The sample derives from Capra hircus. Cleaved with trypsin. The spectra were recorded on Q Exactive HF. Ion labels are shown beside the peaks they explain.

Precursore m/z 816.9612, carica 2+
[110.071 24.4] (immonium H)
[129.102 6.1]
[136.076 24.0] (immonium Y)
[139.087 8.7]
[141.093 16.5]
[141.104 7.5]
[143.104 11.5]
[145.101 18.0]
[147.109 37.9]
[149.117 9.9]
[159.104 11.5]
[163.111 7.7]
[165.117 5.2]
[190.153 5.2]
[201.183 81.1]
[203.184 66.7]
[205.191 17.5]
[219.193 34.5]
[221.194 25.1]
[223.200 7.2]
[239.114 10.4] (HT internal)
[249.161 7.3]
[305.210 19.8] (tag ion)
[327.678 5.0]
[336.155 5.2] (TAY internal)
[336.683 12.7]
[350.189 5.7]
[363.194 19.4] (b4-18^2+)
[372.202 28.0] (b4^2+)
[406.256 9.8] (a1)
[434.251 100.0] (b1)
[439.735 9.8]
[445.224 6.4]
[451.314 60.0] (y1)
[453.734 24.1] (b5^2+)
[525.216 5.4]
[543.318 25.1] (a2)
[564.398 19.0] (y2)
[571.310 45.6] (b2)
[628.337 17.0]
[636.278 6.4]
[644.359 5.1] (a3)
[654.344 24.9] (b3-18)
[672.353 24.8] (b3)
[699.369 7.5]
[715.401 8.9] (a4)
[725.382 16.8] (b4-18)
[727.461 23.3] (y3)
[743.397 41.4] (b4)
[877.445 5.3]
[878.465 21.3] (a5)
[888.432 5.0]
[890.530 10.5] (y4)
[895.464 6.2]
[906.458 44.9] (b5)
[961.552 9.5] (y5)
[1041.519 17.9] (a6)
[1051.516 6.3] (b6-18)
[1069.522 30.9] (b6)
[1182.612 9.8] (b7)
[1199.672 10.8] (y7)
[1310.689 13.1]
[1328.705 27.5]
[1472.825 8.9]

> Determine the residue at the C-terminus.
Residue: lysine (K).

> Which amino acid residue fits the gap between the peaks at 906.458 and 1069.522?
The residue matching the gap of 163.064 is tyrosine (Y), residue mass 163.063.

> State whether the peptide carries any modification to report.
Reportable modification: yes; an iTRAQ 8-plex tag on the N-terminus and an iTRAQ 8-plex tag on K8.

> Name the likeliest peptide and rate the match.
[+304.2054]-EHTAYYIK[+304.2054] [firm, 99%]

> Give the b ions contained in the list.
b1, b2, b3, b4, b5, b6 and b7.

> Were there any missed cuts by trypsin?
No.

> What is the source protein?
Cytochrome b-c1 complex subunit 1, mitochondrial (LOC102188264, A0A8C2S1J5), residues 127 to 134 (not unique: other genes encoding it, 1).